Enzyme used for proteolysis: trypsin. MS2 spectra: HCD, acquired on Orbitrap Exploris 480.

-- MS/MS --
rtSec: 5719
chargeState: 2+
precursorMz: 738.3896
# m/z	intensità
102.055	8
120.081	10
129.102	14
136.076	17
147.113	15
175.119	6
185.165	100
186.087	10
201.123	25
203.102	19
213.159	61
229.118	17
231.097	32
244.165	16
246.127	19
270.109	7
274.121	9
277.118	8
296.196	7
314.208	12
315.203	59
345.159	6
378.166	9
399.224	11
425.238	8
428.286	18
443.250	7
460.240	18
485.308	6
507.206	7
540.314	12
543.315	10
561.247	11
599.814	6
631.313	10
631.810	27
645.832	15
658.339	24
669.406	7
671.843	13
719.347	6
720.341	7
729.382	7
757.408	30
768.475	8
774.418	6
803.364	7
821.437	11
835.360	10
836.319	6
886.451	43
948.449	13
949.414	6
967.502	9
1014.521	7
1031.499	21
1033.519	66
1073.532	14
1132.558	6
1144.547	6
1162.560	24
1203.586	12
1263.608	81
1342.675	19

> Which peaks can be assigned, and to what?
{"147.113": "y1 +K", "315.203": "y3 +PA", "428.286": "y4 +L", "543.315": "y5 +D", "658.339": "y6 +D", "757.408": "y7 +V", "886.451": "y8 +E", "1033.519": "y9 +F", "1162.560": "y10 +E", "1263.608": "y11 +T", "213.159": "b2 +LV", "314.208": "b3 +T", "443.250": "b4 +E", "129.102": "y1-18", "201.123": "y2-17", "1144.547": "y10-18", "296.196": "b3-18", "425.238": "b4-18", "185.165": "a2", "729.382": "parent-18^2", "203.102": "internal TE-28", "231.097": "internal TE", "277.118": "internal EF", "378.166": "internal TEF", "507.206": "internal TEFE", "102.055": "immonium E", "120.081": "immonium F"}

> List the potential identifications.
LVTEFEVDDLPAK
Posterior probability: 0.90
Further peaks fit a co-eluting peptide: DILGVSATIPTAPSPHDPQAPK (3+), giving b2 229.118, y2 244.165, b4 399.224, y5 540.314, y10 1073.532, y13 1342.675